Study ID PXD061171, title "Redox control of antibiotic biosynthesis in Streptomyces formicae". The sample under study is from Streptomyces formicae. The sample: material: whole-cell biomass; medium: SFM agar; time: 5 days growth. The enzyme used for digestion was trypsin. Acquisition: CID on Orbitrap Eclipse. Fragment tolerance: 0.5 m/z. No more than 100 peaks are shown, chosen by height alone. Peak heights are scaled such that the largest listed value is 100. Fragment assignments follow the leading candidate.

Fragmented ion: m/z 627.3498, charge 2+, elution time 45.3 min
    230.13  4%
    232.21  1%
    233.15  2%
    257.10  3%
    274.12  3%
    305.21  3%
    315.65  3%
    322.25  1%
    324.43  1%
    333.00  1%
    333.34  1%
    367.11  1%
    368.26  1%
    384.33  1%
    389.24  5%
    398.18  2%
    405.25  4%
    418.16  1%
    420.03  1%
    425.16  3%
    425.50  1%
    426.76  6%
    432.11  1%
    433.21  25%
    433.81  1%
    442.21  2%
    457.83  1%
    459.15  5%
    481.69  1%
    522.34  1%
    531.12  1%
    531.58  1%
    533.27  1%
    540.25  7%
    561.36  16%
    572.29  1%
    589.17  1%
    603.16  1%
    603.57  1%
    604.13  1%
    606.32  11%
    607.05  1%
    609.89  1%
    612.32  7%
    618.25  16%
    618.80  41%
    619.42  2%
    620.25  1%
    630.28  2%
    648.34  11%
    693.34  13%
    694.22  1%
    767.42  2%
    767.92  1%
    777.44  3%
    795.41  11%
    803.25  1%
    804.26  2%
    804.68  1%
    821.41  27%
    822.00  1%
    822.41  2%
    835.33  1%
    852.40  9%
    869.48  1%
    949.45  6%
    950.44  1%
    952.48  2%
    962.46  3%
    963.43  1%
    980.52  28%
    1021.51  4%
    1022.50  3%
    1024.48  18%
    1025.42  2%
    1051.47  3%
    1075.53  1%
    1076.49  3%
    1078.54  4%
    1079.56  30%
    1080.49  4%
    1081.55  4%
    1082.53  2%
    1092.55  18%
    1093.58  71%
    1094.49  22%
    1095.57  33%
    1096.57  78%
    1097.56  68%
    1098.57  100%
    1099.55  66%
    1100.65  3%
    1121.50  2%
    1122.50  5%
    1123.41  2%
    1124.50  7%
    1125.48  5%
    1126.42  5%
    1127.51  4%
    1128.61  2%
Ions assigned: 274.12 y2+ +VR, 459.15 y4+ +GQ, 230.13 y4++, 606.32 y5+ +F, 693.34 y6+ +S, 821.41 y7+ +Q, 433.21 b1+ +(tmtpro)-Q, 561.36 b2+ +Q, 648.34 b3+ +S, 795.41 b4+ +F, 852.40 b5+ +G, 980.52 b6+ +Q, 1079.56 b7+ +V, 257.10 y2-NH3+, 442.21 y4-NH3+, 630.28 b3-H2O+, 777.44 b4-H2O+, 962.46 b6-H2O+, 405.25 a1+, 767.42 a4+, 618.80 parent-H2O++, 694.22 y6+ 13C, 1080.49 b7+ 13C
Top hit: (tmtpro)-QQSFGQVR
Match probability: 99%
Chemical formula: C48[13C]7H89N15[15N]2O16
Precursor mass error: +0.1 ppm
Share of listed intensity explained: 29%
Cleavages seen: 7 of 7
Residues the ladder does not order: none